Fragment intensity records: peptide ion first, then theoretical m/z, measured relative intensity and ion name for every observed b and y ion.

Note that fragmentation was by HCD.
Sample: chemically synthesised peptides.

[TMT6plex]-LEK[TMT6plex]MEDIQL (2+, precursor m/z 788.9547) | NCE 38
(260.160,1) (y2)
(343.254,5) (b1)
(472.297,5) (b2)
(480.801,3) (b4++)
(545.323,8) (b5++)
(602.836,100) (b6++)
(659.378,13) (b7++)
(723.407,15) (b8++)
(1105.612,1) (y7)
(1204.665,6) (b6)
(1234.655,2) (y8)

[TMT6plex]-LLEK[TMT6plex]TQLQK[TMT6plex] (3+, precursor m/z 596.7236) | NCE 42
(343.254,100) (b1)
(376.276,89) (y1)
(456.338,53) (b2)
(471.823,20) (b4++)
(504.334,67) (y2)
(522.347,21) (b5++)
(585.381,51) (b3)
(586.376,77) (b6++)
(602.395,48) (y6++)
(617.418,49) (y3)
(642.918,21) (b7++)
(666.916,19) (y7++)
(706.948,21) (b8++)
(723.458,42) (y8++)
(745.477,26) (y4)
(846.525,37) (y5)
(1043.687,3) (b5)
(1171.745,4) (b6)

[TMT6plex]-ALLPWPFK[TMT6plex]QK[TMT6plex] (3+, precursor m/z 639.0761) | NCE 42
(301.207,47) (b1)
(376.276,47) (y1)
(414.291,86) (b2)
(431.300,5) (y3++)
(504.334,17) (y2)
(527.375,100) (b3)
(553.360,52) (y5++)
(624.428,5) (b4)
(646.400,9) (y6++)
(694.926,26) (y7++)
(706.447,6) (b8++)
(810.508,10) (b5)
(861.592,7) (y3)
(1105.713,26) (y5)
(1291.793,5) (y6)
(1388.845,8) (y7)

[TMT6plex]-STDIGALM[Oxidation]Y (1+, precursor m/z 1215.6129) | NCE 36
(317.202,9) (b1)
(329.117,2) (y2)
(418.250,7) (b2)
(533.277,100) (b3)
(646.361,18) (b4)
(703.382,46) (b5)
(774.419,47) (b6)
(887.504,18) (b7)

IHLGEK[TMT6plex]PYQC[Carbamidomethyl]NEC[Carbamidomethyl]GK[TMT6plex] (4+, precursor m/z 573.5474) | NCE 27
(217.152,3) (y2++)
(251.150,20) (b2)
(297.168,18) (y3++)
(335.541,2) (b7+++)
(361.689,3) (y4++)
(364.234,10) (b3)
(376.276,17) (y1)
(418.710,2) (y5++)
(432.582,5) (b9+++)
(433.297,100) (y2)
(454.282,56) (b6++)
(485.925,5) (b10+++)
(498.726,4) (y6++)
(502.808,6) (b7++)
(523.940,5) (b11+++)
(550.298,3) (b5)
(562.755,1) (y7++)
(566.954,41) (b12+++)
(584.340,26) (b8++)
(593.328,72) (y3)
(648.369,44) (b9++)
(681.013,2) (y13+++)
(692.813,5) (y9++)
(722.370,14) (y4)
(728.384,16) (b10++)
(785.406,15) (b11++)
(836.413,4) (y5)
(849.927,15) (b12++)
(907.556,2) (b6)
(996.444,1) (y6)

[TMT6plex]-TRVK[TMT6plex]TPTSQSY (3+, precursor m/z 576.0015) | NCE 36
(182.081,100) (y1)
(244.163,8) (b2++)
(269.113,65) (y2)
(331.218,4) (b1)
(397.172,3) (y3)
(472.326,8) (b4++)
(522.850,17) (b5++)
(586.387,7) (b3)
(621.900,39) (b7++)
(665.416,75) (b8++)
(682.304,8) (y6)
(729.446,87) (b9++)
(772.962,20) (b10++)
(1044.693,2) (b5)
(1239.678,2) (y9)